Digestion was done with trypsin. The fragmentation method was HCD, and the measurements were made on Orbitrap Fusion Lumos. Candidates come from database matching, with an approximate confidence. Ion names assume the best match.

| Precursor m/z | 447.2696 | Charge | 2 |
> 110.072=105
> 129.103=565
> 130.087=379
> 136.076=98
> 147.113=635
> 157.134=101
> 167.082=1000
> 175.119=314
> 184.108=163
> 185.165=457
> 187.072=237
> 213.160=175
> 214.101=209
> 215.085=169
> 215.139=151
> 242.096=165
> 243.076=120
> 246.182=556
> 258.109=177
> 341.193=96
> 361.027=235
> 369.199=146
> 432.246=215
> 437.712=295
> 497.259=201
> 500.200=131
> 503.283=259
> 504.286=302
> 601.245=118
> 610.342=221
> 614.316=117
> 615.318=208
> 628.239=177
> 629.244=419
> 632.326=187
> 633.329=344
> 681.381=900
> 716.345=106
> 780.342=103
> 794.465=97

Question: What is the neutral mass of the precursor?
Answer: Multiplying (m/z − 1.00728) by 2 gives a neutral mass of 892.525 Da.

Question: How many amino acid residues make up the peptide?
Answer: 8 residues in total.

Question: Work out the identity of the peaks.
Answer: 175.12 -> y1 | 369.20 -> y3 | 497.26 -> y4 | 610.34 -> y5 | 681.38 -> y6 | 341.19 -> y6 2+ | 794.47 -> y7 | 213.16 -> b2 | 185.17 -> a2 | 110.07 -> imm. H

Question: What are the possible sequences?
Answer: VIALQHGR 0.99

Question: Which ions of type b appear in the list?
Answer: b2.

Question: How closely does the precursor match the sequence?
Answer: Error +0.4 ppm vs. calculated m/z 447.2694.

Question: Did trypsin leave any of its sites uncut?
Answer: The peptide contains none.

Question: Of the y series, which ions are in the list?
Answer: y1, y3, y4, y5, y6 and y7.